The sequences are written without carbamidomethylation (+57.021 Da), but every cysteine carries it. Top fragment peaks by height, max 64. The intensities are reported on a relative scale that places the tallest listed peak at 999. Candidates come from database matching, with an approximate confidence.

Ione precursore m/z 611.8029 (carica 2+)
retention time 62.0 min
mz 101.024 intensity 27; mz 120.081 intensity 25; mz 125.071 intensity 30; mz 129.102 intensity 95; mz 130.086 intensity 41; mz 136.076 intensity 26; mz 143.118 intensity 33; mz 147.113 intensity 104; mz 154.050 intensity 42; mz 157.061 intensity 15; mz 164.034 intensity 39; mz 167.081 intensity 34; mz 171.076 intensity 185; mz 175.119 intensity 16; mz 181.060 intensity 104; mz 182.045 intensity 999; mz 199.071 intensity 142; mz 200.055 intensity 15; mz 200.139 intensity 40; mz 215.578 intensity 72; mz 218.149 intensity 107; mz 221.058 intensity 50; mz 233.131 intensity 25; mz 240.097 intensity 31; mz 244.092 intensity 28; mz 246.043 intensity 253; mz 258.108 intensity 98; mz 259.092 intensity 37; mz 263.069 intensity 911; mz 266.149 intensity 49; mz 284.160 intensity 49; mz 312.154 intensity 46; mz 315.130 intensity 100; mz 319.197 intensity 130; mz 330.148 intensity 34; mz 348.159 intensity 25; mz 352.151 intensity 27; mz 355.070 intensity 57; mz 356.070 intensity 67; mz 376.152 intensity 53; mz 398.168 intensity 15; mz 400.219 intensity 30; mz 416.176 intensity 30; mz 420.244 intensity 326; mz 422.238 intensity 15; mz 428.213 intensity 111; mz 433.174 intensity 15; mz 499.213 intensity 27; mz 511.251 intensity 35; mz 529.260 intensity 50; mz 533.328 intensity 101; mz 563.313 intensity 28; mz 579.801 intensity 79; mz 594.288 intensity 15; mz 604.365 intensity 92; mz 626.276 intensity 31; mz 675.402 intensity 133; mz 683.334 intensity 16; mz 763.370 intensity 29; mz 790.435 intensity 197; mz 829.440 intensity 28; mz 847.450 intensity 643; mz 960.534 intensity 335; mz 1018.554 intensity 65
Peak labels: 147.113 (y1); 218.149 (y2); 319.197 (y3); 420.244 (y4); 533.328 (y5); 604.365 (y6); 675.402 (y7); 790.435 (y8); 847.450 (y9); 960.534 (y10); 263.069 (b2); 376.152 (b3); 433.174 (b4); 129.102 (y1-H2O); 130.086 (y1-NH3); 200.139 (y2-H2O); 829.440 (y9-H2O); 199.071 (b2-CH4SO); 312.154 (b3-CH4SO); 626.276 (b7-CH4SO); 348.159 (a3); 579.801 (parent-CH4SO^2); 244.092 (GDA internal); 258.108 (DAA internal); 315.130 (GDAA internal)
Potential peptides:
#1 DM(+15.99)IGDAAITTAK (99%)
PTMs: oxidation on M2; Monoisotopic mass: 1221.5911 Da; Precursor mass error: +0.1 ppm; Explained intensity: 58%; Order taken from the database: D1-M2

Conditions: Experimental condition: organism: microbial mat metagenome (Epsilon- and Gammaproteobacteria); material: filamentous microbial biofilm; setting: shallow-water marine gas vent, about 3 m depth; extract: total protein, Laemmli buffer and urea, in-gel trypsin digest; method: label-free nanoLC-MS/MS, C18, Q Exactive HF, data-dependent acquisition. Cleaved with trypsin.